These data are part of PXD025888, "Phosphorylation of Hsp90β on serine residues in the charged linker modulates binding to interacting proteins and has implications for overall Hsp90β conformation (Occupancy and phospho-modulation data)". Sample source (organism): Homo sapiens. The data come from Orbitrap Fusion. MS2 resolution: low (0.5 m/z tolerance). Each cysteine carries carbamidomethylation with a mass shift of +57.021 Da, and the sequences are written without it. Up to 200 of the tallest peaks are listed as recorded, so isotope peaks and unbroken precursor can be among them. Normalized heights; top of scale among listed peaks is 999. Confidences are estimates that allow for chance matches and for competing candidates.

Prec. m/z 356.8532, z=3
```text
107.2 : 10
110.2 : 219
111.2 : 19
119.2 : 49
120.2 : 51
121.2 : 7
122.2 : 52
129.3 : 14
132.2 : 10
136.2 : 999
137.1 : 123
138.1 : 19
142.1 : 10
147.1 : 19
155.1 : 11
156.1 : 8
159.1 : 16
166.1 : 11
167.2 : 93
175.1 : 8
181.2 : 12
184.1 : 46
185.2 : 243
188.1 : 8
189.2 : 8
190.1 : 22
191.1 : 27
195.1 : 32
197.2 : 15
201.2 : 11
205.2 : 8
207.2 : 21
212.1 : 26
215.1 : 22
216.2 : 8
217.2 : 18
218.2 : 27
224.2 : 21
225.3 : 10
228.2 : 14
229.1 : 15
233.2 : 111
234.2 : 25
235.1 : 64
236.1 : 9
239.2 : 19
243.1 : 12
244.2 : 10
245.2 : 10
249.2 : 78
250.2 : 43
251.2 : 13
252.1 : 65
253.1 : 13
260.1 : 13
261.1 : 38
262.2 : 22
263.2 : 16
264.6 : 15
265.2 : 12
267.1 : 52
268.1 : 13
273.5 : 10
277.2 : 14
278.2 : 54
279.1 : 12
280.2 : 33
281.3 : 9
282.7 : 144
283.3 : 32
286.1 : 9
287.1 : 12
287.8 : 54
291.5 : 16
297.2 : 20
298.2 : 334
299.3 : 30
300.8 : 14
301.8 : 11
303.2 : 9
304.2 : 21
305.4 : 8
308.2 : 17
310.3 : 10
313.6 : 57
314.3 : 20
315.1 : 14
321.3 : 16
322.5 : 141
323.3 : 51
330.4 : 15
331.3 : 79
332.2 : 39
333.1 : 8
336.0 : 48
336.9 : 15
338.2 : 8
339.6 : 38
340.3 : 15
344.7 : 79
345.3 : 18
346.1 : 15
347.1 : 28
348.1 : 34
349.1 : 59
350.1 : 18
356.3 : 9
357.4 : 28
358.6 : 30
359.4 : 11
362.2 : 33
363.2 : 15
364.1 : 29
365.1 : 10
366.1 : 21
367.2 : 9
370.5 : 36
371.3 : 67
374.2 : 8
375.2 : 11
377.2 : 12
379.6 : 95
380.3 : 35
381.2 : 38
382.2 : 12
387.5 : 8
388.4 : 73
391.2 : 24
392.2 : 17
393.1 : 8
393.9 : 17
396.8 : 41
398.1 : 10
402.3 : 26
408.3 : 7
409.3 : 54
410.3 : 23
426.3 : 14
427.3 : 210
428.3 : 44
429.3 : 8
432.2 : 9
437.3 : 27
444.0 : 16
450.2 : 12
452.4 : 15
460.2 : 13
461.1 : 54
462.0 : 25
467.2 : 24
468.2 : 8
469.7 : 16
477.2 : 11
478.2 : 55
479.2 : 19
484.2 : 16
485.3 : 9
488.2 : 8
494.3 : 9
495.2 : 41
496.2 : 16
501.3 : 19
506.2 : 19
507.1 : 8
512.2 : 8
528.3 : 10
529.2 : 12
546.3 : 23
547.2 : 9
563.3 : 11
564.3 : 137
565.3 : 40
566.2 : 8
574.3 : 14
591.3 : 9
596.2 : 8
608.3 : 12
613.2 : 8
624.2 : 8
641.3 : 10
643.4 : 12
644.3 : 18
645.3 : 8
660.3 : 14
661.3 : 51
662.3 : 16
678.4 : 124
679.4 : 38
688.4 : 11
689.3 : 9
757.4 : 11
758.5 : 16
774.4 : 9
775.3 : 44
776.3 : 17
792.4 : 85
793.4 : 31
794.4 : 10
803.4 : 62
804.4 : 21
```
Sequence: LYNNHEIR(+10) (confident)
Calculated monoisotopic mass: 1067.5388 Da
Matched intensity: 40%
Bond coverage: 6 of 7
Observed mass: 1067.538 Da
Peak assignments:
110.2: imm(H)
136.2: imm(Y)
167.2: y1-H2O
185.2: y1
249.2: a2
282.7: y4++
298.2: y2
391.2: b3
409.3: y3-H2O
427.3: y3
428.3: y3 13C
564.3: y4
565.3: y4 13C
678.4: y5
679.4: y5 13C
792.4: y6
793.4: y6 13C